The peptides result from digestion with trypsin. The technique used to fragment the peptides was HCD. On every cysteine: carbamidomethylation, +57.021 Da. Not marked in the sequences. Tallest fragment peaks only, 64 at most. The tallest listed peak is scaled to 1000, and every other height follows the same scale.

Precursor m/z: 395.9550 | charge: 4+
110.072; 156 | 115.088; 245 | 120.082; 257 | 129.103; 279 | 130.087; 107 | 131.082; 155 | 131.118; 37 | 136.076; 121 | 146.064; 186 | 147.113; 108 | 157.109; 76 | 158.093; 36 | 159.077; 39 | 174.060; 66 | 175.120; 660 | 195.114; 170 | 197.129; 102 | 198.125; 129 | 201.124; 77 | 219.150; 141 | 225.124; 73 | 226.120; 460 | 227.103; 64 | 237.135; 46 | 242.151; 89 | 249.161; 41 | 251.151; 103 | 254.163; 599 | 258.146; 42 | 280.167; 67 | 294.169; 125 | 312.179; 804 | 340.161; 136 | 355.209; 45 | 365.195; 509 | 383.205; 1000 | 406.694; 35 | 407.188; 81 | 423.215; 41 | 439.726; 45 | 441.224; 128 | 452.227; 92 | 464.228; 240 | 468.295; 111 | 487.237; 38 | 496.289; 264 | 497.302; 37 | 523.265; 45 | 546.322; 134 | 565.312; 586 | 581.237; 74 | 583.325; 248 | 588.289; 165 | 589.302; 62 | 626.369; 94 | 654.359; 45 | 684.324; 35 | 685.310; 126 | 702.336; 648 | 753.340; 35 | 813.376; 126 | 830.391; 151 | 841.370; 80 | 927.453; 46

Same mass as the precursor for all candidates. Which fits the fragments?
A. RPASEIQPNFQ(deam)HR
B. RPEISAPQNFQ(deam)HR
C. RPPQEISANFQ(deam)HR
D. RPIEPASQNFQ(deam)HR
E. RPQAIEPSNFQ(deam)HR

B. Matched b and y ions by option: 9 for A, 13 for B, 7 for C, 8 for D and 6 for E.

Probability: 99%
Labelled peaks:
- H immonium, 110.072
- F immonium, 120.082
- int. SA-CO, 131.082
- y1-H2O, 157.109
- y1-NH3, 158.093
- int. SA, 159.077
- y1, 175.120
- int. PQ-CO, 198.125
- int. IS, 201.124
- int. PQ, 226.120
- int. PE, 227.103
- b2-NH3, 237.135
- b2, 254.163
- y2-H2O, 294.169
- y2, 312.179
- int. PQN, 340.161
- a3, 355.209
- b3-H2O, 365.195
- b3, 383.205
- y6-NH3²⁺, 407.188
- y3-H2O, 423.215
- y3, 441.224
- y7²⁺, 464.228
- a4, 468.295
- b4, 496.289
- b5-H2O, 565.312
- b5, 583.325
- y4, 588.289
- a6, 626.369
- b6, 654.359
- y5-NH3, 685.310
- y5, 702.336
- int. PQNFQ(deam)H, 753.340
- y6-NH3, 813.376
- y6, 830.391
- y7, 927.453